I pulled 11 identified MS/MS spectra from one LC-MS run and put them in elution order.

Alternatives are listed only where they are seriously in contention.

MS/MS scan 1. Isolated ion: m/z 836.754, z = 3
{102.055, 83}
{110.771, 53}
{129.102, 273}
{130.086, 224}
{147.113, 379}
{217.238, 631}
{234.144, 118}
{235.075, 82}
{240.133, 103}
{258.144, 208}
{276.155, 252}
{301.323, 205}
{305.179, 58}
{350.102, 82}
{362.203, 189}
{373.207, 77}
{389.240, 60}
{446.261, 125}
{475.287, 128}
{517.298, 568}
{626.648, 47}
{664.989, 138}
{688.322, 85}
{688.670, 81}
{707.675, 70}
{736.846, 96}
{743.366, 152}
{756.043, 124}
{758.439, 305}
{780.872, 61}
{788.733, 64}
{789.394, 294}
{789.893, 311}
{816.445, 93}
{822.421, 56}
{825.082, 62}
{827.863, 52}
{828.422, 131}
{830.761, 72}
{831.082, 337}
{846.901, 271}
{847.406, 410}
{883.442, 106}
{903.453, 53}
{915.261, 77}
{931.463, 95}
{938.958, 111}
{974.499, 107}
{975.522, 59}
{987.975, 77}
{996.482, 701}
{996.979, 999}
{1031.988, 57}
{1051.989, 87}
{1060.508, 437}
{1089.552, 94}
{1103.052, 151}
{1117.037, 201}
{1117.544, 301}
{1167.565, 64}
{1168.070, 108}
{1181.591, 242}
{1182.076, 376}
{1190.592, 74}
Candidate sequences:
#1 IETQRDIHQRANDDLADAGLEK 90%
PTMs: none
Elemental formula: C103H170N34O39
Calculated monoisotopic mass: 2507.2364 Da
Bond coverage: 11 of 21
Stretches of unproven order: I1-E2, T3-D6, I7-D13
Assigned peaks: 102.055: imm. E; 129.102: y1-H2O; 130.086: y1-NH3; 147.113: y1; 258.144: y2-H2O; 276.155: y2; 389.240: y3; 446.261: y4; 517.298: y5; 743.366: b6; 756.043: y20^3; 780.872: b13-NH3^2; 789.394: b13^2; 789.893: b13^2 isotope; 816.445: y8; 830.761: prec-H2O^3; 831.082: prec-NH3^3; 846.901: b14^2; 847.406: b14^2 isotope; 883.442: y16^2; 903.453: b15^2; 931.463: y9; 938.958: b16^2; 987.975: b17-NH3^2; 996.482: b17^2; 996.979: b17^2 isotope; 1031.988: b18^2; 1051.989: b19-NH3^2; 1060.508: b19^2; 1117.037: b20^2; 1117.544: b20^2 isotope; 1181.591: b21^2

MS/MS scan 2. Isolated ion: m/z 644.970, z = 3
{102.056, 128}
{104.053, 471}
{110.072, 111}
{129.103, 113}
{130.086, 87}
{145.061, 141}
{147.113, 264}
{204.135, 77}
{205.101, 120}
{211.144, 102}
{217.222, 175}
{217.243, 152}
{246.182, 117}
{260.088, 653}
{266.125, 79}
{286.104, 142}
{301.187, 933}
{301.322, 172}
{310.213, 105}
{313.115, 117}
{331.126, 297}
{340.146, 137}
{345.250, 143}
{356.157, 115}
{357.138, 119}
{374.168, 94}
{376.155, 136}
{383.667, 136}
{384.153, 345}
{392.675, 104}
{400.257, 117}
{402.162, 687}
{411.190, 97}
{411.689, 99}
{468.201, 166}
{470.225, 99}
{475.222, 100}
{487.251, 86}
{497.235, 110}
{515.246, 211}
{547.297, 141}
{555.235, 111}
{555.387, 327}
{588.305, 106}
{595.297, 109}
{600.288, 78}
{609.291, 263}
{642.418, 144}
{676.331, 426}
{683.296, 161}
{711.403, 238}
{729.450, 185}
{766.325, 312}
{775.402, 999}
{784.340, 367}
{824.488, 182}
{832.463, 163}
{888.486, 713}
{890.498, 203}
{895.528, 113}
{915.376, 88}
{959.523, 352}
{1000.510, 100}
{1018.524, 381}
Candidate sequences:
#1 AMHQSQTMEGCSSPIVVK 99%
PTMs: none
Elemental formula: C79H133N23O27S3
Calculated monoisotopic mass: 1931.8903 Da
Bond coverage: 13 of 17
Protein: CUGBP Elav-like family member 2 (Celf2, Q9Z0H4)
Residues: 191-208
Taxon: Mus musculus
Stretches of unproven order: A1-H3, E9-G10, P14-I15
Assigned peaks: 102.056: imm. E; 104.053: imm. M; 110.072: imm. H; 129.103: y1-H2O; 130.086: y1-NH3; 147.113: y1; 246.182: y2; 310.213: internal-PIV; 340.146: b3; 345.250: y3; 383.667: b7-H2O^2; 392.675: b7^2; 468.201: b4; 555.235: b5; 555.387: y5; 642.418: y6; 683.296: b6; 729.450: y7; 766.325: b7-H2O; 784.340: b7; 832.463: y8; 915.376: b8; 1000.510: y10-H2O; 1018.524: y10

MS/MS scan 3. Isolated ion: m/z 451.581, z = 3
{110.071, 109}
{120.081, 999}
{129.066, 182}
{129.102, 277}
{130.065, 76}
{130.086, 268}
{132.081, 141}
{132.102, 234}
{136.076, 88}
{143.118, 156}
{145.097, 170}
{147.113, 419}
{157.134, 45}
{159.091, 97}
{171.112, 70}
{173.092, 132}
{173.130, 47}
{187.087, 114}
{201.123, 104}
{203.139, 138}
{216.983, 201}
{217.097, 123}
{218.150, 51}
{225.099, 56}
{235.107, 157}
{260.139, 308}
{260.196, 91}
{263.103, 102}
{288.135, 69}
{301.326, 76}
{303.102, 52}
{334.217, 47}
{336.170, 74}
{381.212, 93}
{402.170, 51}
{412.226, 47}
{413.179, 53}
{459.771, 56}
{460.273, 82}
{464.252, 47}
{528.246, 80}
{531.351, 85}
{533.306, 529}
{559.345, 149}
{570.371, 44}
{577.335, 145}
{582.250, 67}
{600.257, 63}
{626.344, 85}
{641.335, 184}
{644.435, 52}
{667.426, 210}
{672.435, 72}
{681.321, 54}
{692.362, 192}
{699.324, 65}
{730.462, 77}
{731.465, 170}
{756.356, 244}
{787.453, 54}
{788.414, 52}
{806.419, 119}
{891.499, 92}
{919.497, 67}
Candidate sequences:
#1 TWFNRTLSSIK 99%
PTMs: none
Elemental formula: C62H97N17O17
Calculated monoisotopic mass: 1351.7248 Da
Bond coverage: 5 of 10
Protein: Rab GTPase-activating protein 1 (Rabgap1, A2AWA9)
Residues: 1043-1053
Taxon: Mus musculus
Stretches of unproven order: N4-S9
Assigned peaks: 120.081: imm. F; 129.102: y1-H2O; 130.086: y1-NH3; 147.113: y1; 159.091: imm. W; 260.139: a2; 260.196: y2; 288.135: b2; 459.771: y8^2; 533.306: y9^2; 626.344: y10^2

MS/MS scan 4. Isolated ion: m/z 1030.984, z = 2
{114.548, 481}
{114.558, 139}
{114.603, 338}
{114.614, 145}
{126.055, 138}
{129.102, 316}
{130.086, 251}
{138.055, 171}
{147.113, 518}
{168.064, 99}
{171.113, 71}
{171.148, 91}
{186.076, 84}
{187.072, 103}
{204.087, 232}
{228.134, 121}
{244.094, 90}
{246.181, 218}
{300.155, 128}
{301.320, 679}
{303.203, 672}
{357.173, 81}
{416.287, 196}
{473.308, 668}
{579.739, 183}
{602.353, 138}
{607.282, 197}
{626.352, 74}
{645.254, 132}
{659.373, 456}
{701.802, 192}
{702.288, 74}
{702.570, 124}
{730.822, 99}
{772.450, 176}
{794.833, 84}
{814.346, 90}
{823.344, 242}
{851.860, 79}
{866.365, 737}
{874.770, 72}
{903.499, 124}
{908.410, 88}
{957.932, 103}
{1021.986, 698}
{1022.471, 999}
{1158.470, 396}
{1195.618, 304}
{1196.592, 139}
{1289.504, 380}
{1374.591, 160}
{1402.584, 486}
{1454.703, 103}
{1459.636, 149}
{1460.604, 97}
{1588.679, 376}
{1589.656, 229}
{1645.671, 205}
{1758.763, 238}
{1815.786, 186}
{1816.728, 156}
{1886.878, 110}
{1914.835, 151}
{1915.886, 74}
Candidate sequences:
#1 RTGYESGDYEMLGEGLGVK 99%
PTMs: none
Elemental formula: C88H137N23O32S
Calculated monoisotopic mass: 2059.9521 Da
Bond coverage: 11 of 18
Protein: Dynactin subunit 2 (Dctn2, Q99KJ8)
Residues: 78-96
Taxon: Mus musculus
Stretches of unproven order: R1-E5, S6-D8, Y9-E10
Assigned peaks: 129.102: y1-H2O; 130.086: y1-NH3; 147.113: y1; 171.113: internal-LG; 187.072: internal-GE; 228.134: internal-GLG; 244.094: internal-GEG; 246.181: y2; 300.155: internal-LGE; 303.203: y3; 416.287: y4; 473.308: y5; 579.739: b10^2; 602.353: y6; 607.282: b5; 645.254: b11^2; 659.373: y7; 701.802: b12^2; 772.450: y8; 794.833: b14^2; 814.346: b15-H2O^2; 823.344: b15^2; 866.365: b8; 903.499: y9; 957.932: b18^2; 1021.986: prec-H2O^2; 1022.471: prec-NH3^2; 1158.470: b10; 1289.504: b11; 1374.591: a12; 1402.584: b12; 1645.671: b15; 1758.763: b16; 1815.786: b17

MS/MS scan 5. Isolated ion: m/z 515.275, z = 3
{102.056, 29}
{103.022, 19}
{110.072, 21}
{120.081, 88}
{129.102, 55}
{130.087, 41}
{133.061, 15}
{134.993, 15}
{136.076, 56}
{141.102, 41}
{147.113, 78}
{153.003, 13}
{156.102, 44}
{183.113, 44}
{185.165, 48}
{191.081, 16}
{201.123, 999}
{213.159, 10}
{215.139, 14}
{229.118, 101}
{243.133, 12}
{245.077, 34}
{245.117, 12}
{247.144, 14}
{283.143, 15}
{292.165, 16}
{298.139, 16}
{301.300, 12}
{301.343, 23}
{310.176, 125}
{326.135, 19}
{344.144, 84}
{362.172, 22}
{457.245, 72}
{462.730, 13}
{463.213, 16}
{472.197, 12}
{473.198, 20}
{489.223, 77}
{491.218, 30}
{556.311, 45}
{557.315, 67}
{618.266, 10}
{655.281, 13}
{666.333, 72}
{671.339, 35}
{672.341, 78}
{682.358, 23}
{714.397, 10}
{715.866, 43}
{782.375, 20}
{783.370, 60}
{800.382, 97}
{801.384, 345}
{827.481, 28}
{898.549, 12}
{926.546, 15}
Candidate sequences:
#1 IVLRLECVEPNCR 90%
PTMs: none
Elemental formula: C65H114N20O19S2
Calculated monoisotopic mass: 1542.8011 Da
Bond coverage: 5 of 12
Protein: Large ribosomal subunit protein eL42 (Rpl36a, P83882)
Residues: 66-78
Taxon: Mus musculus
Stretches of unproven order: L3-C7, P10-R13
Assigned peaks: 102.056: imm. E; 185.165: a2; 213.159: b2; 245.117: y4^2; 472.197: y4-NH3; 489.223: y4; 618.266: y5; 666.333: y11^2; 715.866: y12^2; 827.481: b7; 898.549: a8; 926.546: b8
Looks chimeric with: DIEDVFYK, 2+, precursor 514.75. Ions: 147.113: y1; 229.118: b2; 310.176: y2; 457.245: y3; 556.311: y4; 671.339: y5; 800.382: y6

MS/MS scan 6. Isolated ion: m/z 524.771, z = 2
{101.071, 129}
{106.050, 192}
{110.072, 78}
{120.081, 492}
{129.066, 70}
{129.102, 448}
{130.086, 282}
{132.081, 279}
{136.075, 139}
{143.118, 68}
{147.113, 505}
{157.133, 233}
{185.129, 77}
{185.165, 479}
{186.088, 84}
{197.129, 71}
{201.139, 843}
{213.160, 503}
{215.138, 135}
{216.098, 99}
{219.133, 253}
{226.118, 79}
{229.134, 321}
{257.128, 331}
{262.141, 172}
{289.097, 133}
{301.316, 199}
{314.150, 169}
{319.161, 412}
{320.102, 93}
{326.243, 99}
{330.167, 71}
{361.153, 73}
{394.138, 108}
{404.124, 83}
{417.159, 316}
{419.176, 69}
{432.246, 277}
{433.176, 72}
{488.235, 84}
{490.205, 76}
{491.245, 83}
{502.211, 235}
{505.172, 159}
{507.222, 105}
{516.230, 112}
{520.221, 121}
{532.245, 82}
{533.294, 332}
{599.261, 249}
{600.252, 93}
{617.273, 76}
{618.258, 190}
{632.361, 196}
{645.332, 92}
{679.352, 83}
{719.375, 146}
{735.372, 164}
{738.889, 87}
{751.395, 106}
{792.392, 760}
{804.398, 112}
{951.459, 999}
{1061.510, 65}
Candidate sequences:
#1 IVITDCGQLS 90%
PTMs: none
Elemental formula: C44H77N11O16S
Calculated monoisotopic mass: 1047.5270 Da
Bond coverage: 6 of 9
Protein: Peptidyl-prolyl cis-trans isomerase F, mitochondrial (Ppif, Q99KR7)
Residues: 197-206
Taxon: Mus musculus
Stretches of unproven order: I1-V2, T4-D5, G7-Q8
Assigned peaks: 101.071: imm. Q; 106.050: y1; 185.165: a2; 213.160: b2; 219.133: y2; 326.243: b3; 330.167: y3-NH3; 507.222: y5; 645.332: b6

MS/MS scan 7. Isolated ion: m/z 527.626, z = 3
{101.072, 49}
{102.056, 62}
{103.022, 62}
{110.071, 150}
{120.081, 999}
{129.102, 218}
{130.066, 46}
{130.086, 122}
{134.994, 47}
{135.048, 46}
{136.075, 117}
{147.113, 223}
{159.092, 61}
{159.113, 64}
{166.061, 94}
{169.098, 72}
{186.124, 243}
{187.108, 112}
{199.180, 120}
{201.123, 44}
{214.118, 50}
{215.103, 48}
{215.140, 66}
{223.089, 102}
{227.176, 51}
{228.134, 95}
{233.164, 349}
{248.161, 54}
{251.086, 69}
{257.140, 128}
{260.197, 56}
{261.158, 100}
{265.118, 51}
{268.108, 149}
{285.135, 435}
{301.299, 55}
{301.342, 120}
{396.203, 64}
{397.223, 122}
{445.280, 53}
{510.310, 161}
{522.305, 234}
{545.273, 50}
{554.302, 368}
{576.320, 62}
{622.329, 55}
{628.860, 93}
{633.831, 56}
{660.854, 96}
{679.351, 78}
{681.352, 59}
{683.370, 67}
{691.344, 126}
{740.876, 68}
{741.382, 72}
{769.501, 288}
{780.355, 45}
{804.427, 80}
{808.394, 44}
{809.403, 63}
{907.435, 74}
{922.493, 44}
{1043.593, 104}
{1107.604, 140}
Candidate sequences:
#1 FLNVPM[Oxidation]FRNVSLK 90%
PTMs: oxidation on M6
Elemental formula: C73H117N19O18S
Calculated monoisotopic mass: 1579.8545 Da
Bond coverage: 4 of 12
Protein: Exportin-1 (Xpo1, Q6P5F9)
Residues: 254-266
Taxon: Mus musculus
Stretches of unproven order: F1-L2, N3-V4, P5-S11
Assigned peaks: 120.081: imm. F; 129.102: y1-H2O; 130.086: y1-NH3; 147.113: y1; 215.140: y4-NH3^2; 233.164: a2; 260.197: y2; 261.158: b2; 522.305: y9-CH4SO^2; 554.302: y9^2; 628.860: y11-CH4SO^2; 660.854: y11^2; 1043.593: y9-CH4SO; 1107.604: y9

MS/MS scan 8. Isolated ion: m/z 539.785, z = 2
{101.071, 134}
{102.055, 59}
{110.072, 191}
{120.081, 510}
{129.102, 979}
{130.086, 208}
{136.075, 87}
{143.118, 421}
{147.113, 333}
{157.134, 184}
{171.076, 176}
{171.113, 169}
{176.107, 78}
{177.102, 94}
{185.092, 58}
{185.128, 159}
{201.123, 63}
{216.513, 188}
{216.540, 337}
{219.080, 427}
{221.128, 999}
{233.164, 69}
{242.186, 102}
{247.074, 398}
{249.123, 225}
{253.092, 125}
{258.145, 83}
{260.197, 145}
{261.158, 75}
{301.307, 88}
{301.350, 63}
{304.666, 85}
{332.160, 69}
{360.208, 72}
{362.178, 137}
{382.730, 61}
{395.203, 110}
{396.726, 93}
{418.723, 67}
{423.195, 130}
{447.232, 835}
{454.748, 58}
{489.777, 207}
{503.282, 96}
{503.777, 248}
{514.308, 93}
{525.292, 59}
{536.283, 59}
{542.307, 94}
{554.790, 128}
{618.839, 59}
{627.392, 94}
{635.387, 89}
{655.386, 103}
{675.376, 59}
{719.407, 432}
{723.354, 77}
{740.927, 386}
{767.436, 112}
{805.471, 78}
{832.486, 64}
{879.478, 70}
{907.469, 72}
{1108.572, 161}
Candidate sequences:
#1 DMLPSFLQK 90%
PTMs: none
Elemental formula: C49H79N11O14S
Calculated monoisotopic mass: 1077.5529 Da
Bond coverage: 3 of 8
Protein: Oxysterol-binding protein-related protein 1 (Osbpl1a, Q91XL9)
Residues: 392-400
Taxon: Mus musculus
Stretches of unproven order: D1-M2, P4-Q8
Assigned peaks: 101.071: imm. Q; 120.081: imm. F; 129.102: y1-H2O; 130.086: y1-NH3; 147.113: y1; 219.080: a2; 247.074: b2; 258.145: y2-NH3; 332.160: a3; 360.208: y6^2; 719.407: y6; 832.486: y7

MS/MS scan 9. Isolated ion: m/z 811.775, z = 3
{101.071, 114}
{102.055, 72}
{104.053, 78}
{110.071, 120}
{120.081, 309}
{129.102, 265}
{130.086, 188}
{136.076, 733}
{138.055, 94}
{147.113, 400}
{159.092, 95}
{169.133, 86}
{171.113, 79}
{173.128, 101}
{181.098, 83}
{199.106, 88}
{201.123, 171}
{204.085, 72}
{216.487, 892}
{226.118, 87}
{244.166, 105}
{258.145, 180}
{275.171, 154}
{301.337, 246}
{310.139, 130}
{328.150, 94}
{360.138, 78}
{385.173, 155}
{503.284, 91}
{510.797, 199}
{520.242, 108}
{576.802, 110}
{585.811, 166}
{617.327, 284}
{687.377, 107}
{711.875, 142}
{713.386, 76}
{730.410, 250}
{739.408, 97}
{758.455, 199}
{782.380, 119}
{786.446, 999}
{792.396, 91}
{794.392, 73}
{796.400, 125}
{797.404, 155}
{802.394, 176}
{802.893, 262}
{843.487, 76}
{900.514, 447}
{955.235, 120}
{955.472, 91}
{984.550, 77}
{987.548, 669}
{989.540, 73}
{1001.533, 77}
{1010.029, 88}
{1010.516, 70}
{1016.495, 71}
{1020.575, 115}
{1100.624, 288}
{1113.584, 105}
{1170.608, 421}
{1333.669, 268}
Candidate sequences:
#1 TVVRGSSVPTEGYISGLLNDIQK 90%
PTMs: none
Elemental formula: C106H177N29O36
Calculated monoisotopic mass: 2432.2911 Da
Bond coverage: 15 of 22
Protein: Serine/threonine-protein kinase PAK 6 (Pak6, Q3ULB5)
Residues: 69-91
Taxon: Mus musculus
Stretches of unproven order: T1-V2, V3-S7, P9-T10, D20-I21
Assigned peaks: 101.071: imm. Q; 102.055: imm. E; 129.102: y1-H2O; 130.086: y1-NH3; 136.076: imm. Y; 147.113: y1; 171.113: internal-GL; 173.128: a2; 181.098: internal-PT-H2O; 199.106: internal-PT; 201.123: b2; 258.145: y2-NH3; 275.171: y2; 310.139: internal-PTE-H2O; 328.150: internal-PTE; 385.173: internal-PTEG; 503.284: y4; 576.802: b12-H2O^2; 585.811: b12^2; 617.327: y5; 687.377: b7; 713.386: y6-NH3; 730.410: y6; 758.455: a8; 786.446: b8; 843.487: y7; 900.514: y8; 984.550: b10; 987.548: y9; 1100.624: y10; 1113.584: b11; 1170.608: b12; 1333.669: b13

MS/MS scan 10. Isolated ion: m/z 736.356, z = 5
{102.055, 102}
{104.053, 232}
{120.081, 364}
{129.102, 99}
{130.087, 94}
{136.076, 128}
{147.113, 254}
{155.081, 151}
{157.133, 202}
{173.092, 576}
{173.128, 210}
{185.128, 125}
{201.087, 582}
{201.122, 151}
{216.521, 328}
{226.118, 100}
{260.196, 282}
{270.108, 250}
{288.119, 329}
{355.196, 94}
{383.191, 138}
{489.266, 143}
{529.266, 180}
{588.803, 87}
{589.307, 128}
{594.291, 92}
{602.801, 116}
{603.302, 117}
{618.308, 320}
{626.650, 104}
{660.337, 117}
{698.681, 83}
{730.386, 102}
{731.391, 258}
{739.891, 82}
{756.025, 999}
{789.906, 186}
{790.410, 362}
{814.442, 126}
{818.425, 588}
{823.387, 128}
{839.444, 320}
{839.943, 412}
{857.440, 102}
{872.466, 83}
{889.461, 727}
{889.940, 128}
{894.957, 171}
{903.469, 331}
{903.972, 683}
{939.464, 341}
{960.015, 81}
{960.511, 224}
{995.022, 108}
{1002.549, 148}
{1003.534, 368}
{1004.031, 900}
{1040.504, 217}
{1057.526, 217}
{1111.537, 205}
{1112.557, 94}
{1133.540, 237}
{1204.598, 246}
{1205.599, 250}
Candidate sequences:
#1 GDRAGVLAGHDNRVSCLGVTDDGMAVATGSWDSFLK 90%
PTMs: none
Elemental formula: C155H245N47O53S2
Calculated monoisotopic mass: 3676.7362 Da
Bond coverage: 11 of 35
Protein: Guanine nucleotide-binding protein G(I)/G(S)/G(T) subunit beta-2 (Gnb2, P62880)
Residues: 302-337
Taxon: Mus musculus
Stretches of unproven order: G1-R13, V14-G18, T20-D21, D22-G23, M24-A25, G29-F34
Assigned peaks: 104.053: imm. M; 120.081: imm. F; 129.102: y1-H2O; 130.087: y1-NH3; 147.113: y1; 260.196: y2; 626.650: b19^3; 660.337: b13^2; 698.681: b21^3; 756.025: b23^3; 823.387: b25^3; 889.940: b18^2; 939.464: y8; 1040.504: y9; 1111.537: y10; 1133.540: b23^2

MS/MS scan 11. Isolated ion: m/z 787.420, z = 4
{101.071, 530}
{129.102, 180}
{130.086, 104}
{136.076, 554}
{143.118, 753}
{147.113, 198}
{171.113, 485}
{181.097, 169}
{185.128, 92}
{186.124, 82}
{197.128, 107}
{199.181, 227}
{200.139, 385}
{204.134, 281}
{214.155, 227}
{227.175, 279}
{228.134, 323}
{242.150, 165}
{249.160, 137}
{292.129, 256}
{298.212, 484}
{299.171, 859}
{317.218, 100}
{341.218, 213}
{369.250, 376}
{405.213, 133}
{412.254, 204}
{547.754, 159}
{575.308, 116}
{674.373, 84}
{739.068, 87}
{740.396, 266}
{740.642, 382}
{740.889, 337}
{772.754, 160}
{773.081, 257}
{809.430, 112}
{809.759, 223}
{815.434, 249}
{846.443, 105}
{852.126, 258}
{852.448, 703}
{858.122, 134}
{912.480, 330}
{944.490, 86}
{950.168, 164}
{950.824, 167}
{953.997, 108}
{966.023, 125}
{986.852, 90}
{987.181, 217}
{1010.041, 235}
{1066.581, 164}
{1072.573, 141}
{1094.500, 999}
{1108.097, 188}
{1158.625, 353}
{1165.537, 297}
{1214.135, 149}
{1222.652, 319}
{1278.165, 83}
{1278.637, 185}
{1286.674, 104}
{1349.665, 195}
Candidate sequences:
#1 AVQLYQQTANVFENEERLRQAVELLGK 90%
PTMs: none
Elemental formula: C138H224N40O44
Calculated monoisotopic mass: 3145.6520 Da
Bond coverage: 12 of 26
Protein: Gamma-soluble NSF attachment protein (Napg, Q9CWZ7)
Residues: 133-159
Taxon: Mus musculus
Stretches of unproven order: A1-V2, N10-V11, F12-L24
Assigned peaks: 101.071: imm. Q; 129.102: y1-H2O; 130.086: y1-NH3; 136.076: imm. Y; 143.118: a2; 147.113: y1; 171.113: b2; 186.124: y2-H2O; 204.134: y2; 299.171: b3; 317.218: y3; 341.218: internal-VQL; 405.213: internal-QLY; 412.254: b4; 739.068: y19^3; 772.754: y20^3; 773.081: y20^3 isotope; 815.434: y21^3; 858.122: y22^3; 912.480: y23^3; 950.168: y24^3; 966.023: y16^2; 1072.573: y18^2; 1108.097: y19^2; 1158.625: y20^2; 1214.135: y21-NH3^2; 1222.652: y21^2; 1278.165: y22-NH3^2; 1286.674: y22^2
Looks chimeric with: ILALAPTFEMNPMK, 2+, precursor 788.42. Ions: 227.175: b2; 298.212: b3; 1094.500: y9; 1165.537: y10; 1349.665: y12

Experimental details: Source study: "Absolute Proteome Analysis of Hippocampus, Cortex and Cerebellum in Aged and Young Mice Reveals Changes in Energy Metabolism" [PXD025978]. Taxonomy: Mus musculus. Recorded for this sample: strain: C57BL/10J; extract: SDS lysate, MED FASP LysC and trypsin digest. The digestion used trypsin. Spectra were acquired by HCD fragmentation; the instrument was Q Exactive HF.